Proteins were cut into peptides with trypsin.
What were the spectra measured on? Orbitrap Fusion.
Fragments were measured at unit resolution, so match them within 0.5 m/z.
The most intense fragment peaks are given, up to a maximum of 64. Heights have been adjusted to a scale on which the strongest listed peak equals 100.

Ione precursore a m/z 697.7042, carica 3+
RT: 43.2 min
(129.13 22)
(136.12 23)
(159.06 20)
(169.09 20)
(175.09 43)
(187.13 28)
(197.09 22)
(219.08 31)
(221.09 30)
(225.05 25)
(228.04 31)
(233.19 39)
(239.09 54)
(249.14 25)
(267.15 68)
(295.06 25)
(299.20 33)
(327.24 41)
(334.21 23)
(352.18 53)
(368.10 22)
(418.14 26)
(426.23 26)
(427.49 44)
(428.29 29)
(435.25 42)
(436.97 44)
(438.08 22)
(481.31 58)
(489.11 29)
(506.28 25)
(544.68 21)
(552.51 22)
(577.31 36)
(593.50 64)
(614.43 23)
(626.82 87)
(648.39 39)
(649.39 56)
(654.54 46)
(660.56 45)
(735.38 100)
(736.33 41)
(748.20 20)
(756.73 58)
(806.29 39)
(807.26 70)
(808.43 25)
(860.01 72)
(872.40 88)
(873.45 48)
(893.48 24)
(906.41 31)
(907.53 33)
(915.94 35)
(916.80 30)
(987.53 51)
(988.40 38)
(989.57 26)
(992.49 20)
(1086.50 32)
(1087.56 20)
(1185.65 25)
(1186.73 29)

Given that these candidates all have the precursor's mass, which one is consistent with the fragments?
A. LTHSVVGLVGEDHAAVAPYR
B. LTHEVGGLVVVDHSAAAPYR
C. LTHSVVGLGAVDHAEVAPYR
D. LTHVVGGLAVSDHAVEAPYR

Option B.

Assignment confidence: 0.99
Assignments:
mz,ion
735.38,y7
872.40,y8
593.50,y11++
756.73,y15++
481.31,b4
352.18,b3
987.53,y9
873.45,y8 M+1
436.97,y8++
175.09,y1
435.25,y3
736.33,y7 M+1
648.39,y6
806.29,y16++
988.40,y9 M+1
577.31,y5
1086.50,y10
906.41,b9
187.13,a2
418.14,y3-NH3
1185.65,y11
506.28,y4
334.21,b3-H2O
136.12,imm Y
197.09,b2-H2O
368.10,y7++
1087.56,y10 M+1